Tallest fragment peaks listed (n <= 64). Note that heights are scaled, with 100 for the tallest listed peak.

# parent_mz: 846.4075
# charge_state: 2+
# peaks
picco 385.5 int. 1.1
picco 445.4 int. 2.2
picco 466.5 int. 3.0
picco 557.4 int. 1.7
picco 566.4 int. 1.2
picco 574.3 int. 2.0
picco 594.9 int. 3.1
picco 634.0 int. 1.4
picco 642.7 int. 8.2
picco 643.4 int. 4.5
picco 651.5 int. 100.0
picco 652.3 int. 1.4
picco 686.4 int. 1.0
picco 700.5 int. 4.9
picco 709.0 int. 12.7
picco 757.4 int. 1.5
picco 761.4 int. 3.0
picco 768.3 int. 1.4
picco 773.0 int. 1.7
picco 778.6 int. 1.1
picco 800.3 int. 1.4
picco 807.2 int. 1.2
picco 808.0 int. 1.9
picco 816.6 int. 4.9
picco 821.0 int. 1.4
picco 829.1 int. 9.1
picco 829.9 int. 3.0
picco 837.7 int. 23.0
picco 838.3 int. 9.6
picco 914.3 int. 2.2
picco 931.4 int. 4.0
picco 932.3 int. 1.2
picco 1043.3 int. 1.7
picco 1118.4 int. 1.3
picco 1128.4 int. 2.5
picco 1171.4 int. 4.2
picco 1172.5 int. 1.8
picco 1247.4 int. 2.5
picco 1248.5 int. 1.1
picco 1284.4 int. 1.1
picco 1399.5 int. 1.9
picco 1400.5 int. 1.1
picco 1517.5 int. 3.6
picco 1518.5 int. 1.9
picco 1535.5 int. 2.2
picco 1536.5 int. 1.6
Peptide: FKDIGAENNEENRR, 99%
Formula: C69H110N24O26
Share of listed intensity explained: 67%
Interpreted peaks: 445.4 is y3; 466.5 is y7^2; 574.3 is y4; 594.9 is y10^2; 642.7 is y11-H2O^2 or y11-NH3^2; 651.5 is y11^2; 709.0 is y12^2; 761.4 is b7; 838.3 is precursor-NH3^2; 914.3 is y7-NH3; 931.4 is y7; 932.3 is y7 13C; 1171.4 is y10-NH3; 1172.5 is y10-NH3 13C; 1247.4 is b11; 1248.5 is b11 13C; 1517.5 is b13; 1518.5 is b13 13C

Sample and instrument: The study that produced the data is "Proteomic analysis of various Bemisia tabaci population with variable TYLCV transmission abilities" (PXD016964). The sample was sourced from Bemisia tabaci. Recorded for this sample: material: whole adult insects; medium: cotton seedlings. Protein cleavage by trypsin. The data come from LTQ Orbitrap Velos. Fragment m/z values are accurate only to about 0.5.